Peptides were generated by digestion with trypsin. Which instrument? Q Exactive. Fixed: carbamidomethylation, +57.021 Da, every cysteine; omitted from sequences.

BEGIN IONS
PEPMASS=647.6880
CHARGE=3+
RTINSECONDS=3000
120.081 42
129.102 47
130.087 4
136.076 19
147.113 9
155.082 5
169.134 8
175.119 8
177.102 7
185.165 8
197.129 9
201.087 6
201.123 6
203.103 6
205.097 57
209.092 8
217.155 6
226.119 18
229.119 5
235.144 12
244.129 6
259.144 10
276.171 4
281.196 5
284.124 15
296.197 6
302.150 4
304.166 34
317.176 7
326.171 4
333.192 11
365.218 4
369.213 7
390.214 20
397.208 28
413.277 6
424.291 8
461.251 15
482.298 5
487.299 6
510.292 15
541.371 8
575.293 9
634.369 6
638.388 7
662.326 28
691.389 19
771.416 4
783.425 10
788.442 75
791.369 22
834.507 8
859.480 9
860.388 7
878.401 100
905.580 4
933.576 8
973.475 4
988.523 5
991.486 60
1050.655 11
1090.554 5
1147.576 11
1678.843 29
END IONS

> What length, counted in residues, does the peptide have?
It contains 18 residues.

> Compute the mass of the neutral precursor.
Mass (neutral) 1940.042 Da, computed as (m/z − 1.00728) × 3.

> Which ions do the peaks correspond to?
- 175.12: y1 +R
- 487.30: y4 +VVN
- 634.37: y5 +F
- 691.39: y6 +G
- 788.44: y7 +P
- 859.48: y8 +A
- 988.52: y9 +E
- 229.12: b2 +LD
- 783.43: b7
- 771.42: y7-NH3
- 201.12: a2
- 226.12: int. APG
- 302.15: int. PGF
- 326.17: int. PVE
- 120.08: immonium F

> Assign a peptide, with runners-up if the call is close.
LDKTPVEVAEAPGFVVNR
Chance of being right: 99%
Other candidates: nothing close
Another precursor seems to contribute: FGVLSESNAGWK, charge 2, m/z 647.83; its peaks: y1 147.11, b2 205.10, b3 304.17, y2 333.19, y3 390.21, y4 461.25, y5 575.29, y6 662.33, y7 791.37, y8 878.40, y9 991.49, y10 1090.55, y11 1147.58